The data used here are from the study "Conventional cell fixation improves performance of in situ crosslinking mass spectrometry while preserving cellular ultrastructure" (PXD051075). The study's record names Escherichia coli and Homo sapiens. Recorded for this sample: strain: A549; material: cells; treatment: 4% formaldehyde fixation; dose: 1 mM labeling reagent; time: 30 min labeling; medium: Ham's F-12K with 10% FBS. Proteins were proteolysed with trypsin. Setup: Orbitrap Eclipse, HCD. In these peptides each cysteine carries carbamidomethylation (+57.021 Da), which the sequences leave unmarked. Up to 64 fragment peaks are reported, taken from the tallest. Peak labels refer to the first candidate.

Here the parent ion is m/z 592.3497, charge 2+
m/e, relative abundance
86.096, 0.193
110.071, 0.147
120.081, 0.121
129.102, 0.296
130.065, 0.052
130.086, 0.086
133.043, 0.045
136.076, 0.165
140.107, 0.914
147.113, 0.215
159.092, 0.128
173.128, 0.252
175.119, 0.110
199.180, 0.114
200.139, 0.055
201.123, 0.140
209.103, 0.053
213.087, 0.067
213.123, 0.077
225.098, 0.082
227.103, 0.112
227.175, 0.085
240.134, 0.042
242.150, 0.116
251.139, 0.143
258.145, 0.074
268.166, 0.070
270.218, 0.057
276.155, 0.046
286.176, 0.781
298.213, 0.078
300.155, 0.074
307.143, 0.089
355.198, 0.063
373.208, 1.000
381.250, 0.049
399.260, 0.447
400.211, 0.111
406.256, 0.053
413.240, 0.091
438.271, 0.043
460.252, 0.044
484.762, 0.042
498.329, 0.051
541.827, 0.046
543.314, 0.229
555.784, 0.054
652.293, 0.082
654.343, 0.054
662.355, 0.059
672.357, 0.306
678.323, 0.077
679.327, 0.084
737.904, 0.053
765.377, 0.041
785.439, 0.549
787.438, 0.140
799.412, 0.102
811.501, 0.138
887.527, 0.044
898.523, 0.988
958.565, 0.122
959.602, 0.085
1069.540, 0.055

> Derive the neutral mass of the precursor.
1182.685 Da, i.e. (m/z − 1.00728) × 2.

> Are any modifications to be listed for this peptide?
Yes, the following: propionylation on K2.

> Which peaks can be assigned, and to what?
373.21 = y(3); 898.52 = y(8); 286.18 = b(2); 785.44 = y(7); 399.26 = b(3); 672.36 = y(6); 129.10 = y(1)-H2O; 543.31 = y(5); 147.11 = y(1); 86.10 = Imm-L/I; 199.18 = internal LI-CO; 227.10 = internal PE; 413.24 = internal LIEG; 130.09 = y(1)-NH3; 227.18 = internal LI; 298.21 = internal K[Propionyl]L; 258.15 = y(2)-H2O; 300.16 = internal IEG; 268.17 = b(2)-H2O; 355.20 = y(3)-H2O; 270.22 = internal K[Propionyl]L-CO; 654.34 = y(6)-H2O; 381.25 = b(3)-H2O; 541.83 = y(9)^2; 276.16 = y(2)

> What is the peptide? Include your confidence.
  TK[Propionyl]LIEGLPEK - 0.90

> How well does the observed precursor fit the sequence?
m/z calculated: 592.3503. Resulting error: -1.0 ppm.

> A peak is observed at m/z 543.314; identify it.
The ion y(5) accounts for m/z 543.314: the last 5 residues (GLPEK), charge 1+.

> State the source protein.
Large ribosomal subunit protein mL37 (MRPL37, Q9BZE1, Homo sapiens), residues 126 to 135.